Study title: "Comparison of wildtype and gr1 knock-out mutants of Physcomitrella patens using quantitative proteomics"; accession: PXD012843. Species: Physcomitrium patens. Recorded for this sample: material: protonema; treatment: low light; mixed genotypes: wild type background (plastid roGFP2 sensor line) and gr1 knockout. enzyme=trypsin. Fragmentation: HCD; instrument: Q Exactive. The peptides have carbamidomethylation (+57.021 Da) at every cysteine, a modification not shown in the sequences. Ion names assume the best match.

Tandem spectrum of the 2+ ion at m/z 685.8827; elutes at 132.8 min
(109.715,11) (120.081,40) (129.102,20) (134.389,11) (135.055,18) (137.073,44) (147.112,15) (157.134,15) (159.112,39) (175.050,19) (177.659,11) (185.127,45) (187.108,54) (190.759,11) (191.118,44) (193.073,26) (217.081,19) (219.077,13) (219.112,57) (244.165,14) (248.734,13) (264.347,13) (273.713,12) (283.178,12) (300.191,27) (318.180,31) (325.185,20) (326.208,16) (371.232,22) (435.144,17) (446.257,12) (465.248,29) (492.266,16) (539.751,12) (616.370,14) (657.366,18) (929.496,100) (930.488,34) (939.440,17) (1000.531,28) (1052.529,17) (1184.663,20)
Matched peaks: 147.112 [y1 +K] | 446.257 [y4 +GEL] | 616.370 [y6 +GI] | 929.496 [y9 +PTD] | 465.248 [y9^2+] | 1000.531 [y10 +A] | 1184.663 [y12 +LA] | 187.108 [b2 +SV] | 300.191 [b3 +L] | 371.232 [b4 +A] | 129.102 [y1-H2O] | 159.112 [a2]
Putative IDs:
#1 SVLAAPTDGIGELK | high
Mods: none
Molecular formula: C60H103N15O21
Monoisotopic mass: 1369.7453 Da
Explained intensity: 37%
Backbone bonds with an ion: 7 of 13
Taxon: Physcomitrium patens
Termini: one end was not made by the enzyme
Residues whose order the peaks leave open: S1-V2, P6-D8, G9-I10, G11-L13